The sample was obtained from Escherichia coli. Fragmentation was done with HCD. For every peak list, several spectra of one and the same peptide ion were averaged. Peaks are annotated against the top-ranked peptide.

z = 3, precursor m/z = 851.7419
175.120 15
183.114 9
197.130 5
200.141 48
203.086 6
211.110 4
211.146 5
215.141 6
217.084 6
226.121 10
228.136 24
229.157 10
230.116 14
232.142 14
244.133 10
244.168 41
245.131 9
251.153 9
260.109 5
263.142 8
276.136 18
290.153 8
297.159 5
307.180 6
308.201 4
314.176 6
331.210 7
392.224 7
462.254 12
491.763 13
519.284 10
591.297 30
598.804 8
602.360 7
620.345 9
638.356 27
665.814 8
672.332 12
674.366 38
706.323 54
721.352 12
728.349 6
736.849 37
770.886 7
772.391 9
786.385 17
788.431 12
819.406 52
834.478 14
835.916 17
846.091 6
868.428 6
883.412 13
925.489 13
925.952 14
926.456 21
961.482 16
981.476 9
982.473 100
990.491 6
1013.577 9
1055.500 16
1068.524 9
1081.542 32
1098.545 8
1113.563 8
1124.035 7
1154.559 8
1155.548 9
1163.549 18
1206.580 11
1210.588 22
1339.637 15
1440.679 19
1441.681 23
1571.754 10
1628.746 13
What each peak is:
y1: 175.12
y2: 232.14
y3: 331.21
y4: 462.25
y5: 591.30
y6: 706.32
y7: 819.41
y8: 982.47
y9: 1081.54
y10: 1210.59
y11: 1339.64
y12: 1440.68
y14: 1628.75
y15 2+: 883.41
y18 2+: 1068.52
b3: 290.15
b7: 788.43
b8: 925.49
b9 2+: 491.76
b10: 1113.56
b12 2+: 672.33
b13 2+: 736.85
b14: 1571.75
b14 2+: 786.39
y19-NH3 2+: 1124.04
b11-H2O 2+: 598.80
b13-NH3 2+: 728.35
internal-LH: 251.15
internal-VY: 263.14
internal-FQ: 276.14
y12 M+1: 1441.68
Candidates:
#1 AAFQKELHGMTEEVYLDEMVGR, 99%
Modifications: none | Elemental formula: C111H173N29O36S2 | Protein match: Inducible lysine decarboxylase (cadA, P0A9H3) | Taxon: Escherichia coli | Order not fixed by the main ion series: A1-F3, K5-L7